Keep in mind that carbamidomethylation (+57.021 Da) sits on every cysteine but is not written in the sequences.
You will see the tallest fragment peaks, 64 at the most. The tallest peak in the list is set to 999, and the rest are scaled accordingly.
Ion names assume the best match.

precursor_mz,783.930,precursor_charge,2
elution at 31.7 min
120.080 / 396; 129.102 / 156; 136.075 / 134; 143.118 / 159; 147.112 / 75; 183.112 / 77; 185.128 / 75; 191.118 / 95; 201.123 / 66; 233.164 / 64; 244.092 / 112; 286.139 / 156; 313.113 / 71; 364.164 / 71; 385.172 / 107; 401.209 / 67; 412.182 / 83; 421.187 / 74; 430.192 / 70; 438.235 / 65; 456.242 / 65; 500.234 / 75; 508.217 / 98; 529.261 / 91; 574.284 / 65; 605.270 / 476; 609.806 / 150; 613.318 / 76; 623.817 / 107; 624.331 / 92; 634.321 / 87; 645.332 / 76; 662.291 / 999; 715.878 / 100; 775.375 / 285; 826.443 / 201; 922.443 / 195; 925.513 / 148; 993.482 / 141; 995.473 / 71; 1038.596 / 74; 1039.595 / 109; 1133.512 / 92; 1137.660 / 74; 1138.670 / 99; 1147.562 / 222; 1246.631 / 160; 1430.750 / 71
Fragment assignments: {"120.080": "immonium F", "826.443": "y8", "129.102": "y1-H2O", "925.513": "y9", "244.092": "b3", "1138.670": "y11 M+1", "624.331": "b7-H2O", "529.261": "b6", "412.182": "b5-H2O", "147.112": "y1", "1137.660": "y11", "1038.596": "y10", "313.113": "b4-H2O", "430.192": "b5"}
Likeliest peptide: AGDSVVLVGFGTFAVK [0.90]
Modifications: none
Molecular formula: C73H115N17O21
Intensity explained: 26%
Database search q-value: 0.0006
Residues the ladder does not order: A1-D3, S4-V5, G9-V15

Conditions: Conditions of this sample: material: biological traces on historical clothing; extract: SDS-PAGE single band, trypsin digest. Digestion enzyme: trypsin. For these measurements the instrument was Orbitrap Astral.